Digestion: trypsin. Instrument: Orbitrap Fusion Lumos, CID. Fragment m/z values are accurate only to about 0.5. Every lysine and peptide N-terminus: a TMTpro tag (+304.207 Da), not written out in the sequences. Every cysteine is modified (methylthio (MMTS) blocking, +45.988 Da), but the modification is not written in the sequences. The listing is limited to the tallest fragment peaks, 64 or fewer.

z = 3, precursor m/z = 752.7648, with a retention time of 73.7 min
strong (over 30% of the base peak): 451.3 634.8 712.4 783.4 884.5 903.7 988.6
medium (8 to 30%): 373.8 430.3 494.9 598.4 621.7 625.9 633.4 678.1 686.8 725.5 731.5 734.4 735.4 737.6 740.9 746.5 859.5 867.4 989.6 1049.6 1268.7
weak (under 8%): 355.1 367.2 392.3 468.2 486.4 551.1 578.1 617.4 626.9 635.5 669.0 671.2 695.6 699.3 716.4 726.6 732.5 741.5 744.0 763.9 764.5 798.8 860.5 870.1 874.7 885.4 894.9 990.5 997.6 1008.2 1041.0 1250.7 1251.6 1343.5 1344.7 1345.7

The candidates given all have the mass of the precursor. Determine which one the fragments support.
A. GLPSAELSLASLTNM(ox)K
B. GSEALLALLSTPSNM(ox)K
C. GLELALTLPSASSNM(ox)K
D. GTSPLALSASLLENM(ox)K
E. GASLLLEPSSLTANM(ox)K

E - GASLLLEPSSLTANM(ox)K. The matched b and y ions number 6 for A, 5 for B, 5 for C, 4 for D and 14 for E.

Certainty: high
Peak identities: 988.6 -> b7; 634.8 -> y9(2+); 712.4 -> y3; 884.5 -> y5; 451.3 -> y1; 903.7 -> b15(2+); 783.4 -> y4; 678.1 -> b11-18(2+); 598.4 -> y2; 494.9 -> b7(2+); 989.6 -> b7+i; 859.5 -> b6; 746.5 -> b5; 625.9 -> y9-18(2+); 430.3 -> b6(2+); 633.4 -> b4; 737.6 -> b12(2+); 1268.7 -> y9; 373.8 -> b5(2+); 867.4 -> y5-17; 686.8 -> b11(2+); 885.4 -> y5+i; 699.3 -> y10(2+); 997.6 -> y6; 860.5 -> b6+i; 1251.6 -> y9-17; 392.3 -> y4(2+)